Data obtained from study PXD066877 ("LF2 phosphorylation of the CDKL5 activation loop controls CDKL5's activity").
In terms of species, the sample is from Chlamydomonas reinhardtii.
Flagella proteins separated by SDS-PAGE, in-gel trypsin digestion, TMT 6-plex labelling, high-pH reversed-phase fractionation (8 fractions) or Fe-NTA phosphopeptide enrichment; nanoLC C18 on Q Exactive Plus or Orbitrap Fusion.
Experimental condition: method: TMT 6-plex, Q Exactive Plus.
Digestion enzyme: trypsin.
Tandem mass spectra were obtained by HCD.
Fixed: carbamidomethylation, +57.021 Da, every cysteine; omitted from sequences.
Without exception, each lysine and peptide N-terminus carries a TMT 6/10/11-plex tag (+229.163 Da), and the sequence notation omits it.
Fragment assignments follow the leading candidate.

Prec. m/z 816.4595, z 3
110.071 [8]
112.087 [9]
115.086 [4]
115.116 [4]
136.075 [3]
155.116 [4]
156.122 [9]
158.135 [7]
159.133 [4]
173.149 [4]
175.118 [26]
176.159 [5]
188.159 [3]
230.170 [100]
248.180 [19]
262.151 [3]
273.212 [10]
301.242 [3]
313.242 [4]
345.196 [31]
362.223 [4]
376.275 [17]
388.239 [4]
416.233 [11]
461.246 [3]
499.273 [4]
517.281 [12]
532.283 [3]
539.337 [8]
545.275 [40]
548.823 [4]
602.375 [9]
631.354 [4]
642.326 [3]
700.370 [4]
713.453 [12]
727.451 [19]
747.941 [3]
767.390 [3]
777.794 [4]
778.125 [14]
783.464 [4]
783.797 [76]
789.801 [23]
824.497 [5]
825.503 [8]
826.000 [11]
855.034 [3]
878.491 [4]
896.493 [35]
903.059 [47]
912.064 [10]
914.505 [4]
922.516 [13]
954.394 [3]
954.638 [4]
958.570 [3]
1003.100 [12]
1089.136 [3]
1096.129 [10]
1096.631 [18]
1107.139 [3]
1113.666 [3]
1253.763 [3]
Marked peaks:
  175.118 y1
  461.246 y5
  532.283 y6
  631.354 y7
  345.196 b1
  416.233 b2
  545.275 b3
  642.326 b4
  1096.631 b6
  548.823 b6++
  727.451 b7++
  700.370 y8-H3PO4
  896.493 y10-H3PO4
  903.059 y14-H3PO4++
  1003.100 y16-H3PO4++
  388.239 a2
  517.281 a3
  783.797 precursor-H3PO4+++
  112.087 Imm-R-NH3
  230.170 intact tag
Possible identities:
1. DAEPPKKPVS[Phospho]VAGSAAR | very high, 99%
Monoisotopic mass: 2446.3554 Da
Precursor mass error: +0.5 ppm
Protein match: Uncharacterized protein (CHLRE_11g468850v5, A0A2K3D882)
Stretches of unproven order: P5-K6, P8-S10, G13-A16